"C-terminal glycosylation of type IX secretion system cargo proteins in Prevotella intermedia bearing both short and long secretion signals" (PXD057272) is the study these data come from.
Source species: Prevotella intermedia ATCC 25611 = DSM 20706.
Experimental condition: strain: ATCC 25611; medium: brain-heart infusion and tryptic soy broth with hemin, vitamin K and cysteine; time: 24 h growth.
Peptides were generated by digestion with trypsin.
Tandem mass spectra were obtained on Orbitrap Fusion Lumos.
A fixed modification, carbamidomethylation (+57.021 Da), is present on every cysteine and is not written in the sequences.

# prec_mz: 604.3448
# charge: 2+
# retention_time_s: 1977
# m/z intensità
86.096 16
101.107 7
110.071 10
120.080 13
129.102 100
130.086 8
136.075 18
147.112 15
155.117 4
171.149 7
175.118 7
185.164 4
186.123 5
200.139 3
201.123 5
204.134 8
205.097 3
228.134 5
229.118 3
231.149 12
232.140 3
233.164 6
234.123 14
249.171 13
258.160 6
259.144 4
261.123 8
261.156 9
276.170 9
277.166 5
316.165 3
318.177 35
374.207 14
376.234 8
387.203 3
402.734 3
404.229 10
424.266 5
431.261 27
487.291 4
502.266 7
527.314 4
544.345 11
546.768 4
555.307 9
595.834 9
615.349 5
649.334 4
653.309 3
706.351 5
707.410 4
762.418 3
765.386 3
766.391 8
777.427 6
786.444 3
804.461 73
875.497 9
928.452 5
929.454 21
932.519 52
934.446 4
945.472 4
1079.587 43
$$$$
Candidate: KFGAPYLLGGGK
ID confidence: very high
Mods: none; Elemental formula: C58H90N14O14; Precursor error: -0.9 ppm; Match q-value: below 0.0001; Neutral mass: 1206.675 Da; Order not shown by the fragments: none
Fragment ions: immonium L/I 86.096, a1 101.107, immonium F 120.080, y1-H2O 129.102, y1-NH3 130.086, immonium Y 136.075, y1 147.112, y2-H2O 186.123, y2 204.134, int. FG 205.097, int. LGG 228.134, b2-H2O 258.160, b2-NH3 259.144, int. PY 261.123, y3 261.156, b2 276.170, b3-NH3 316.165, y4 318.177, int. PYL 374.207, a4 376.234, b4-NH3 387.203, y8++ 402.734, b4 404.229, y5 431.261, int. PYLL 487.291, y6-NH3 527.314, y6 544.345, prec-NH3++ 595.834, y7 707.410, b7 777.427, y8 804.461, y9 875.497, y10 932.519, y11 1079.587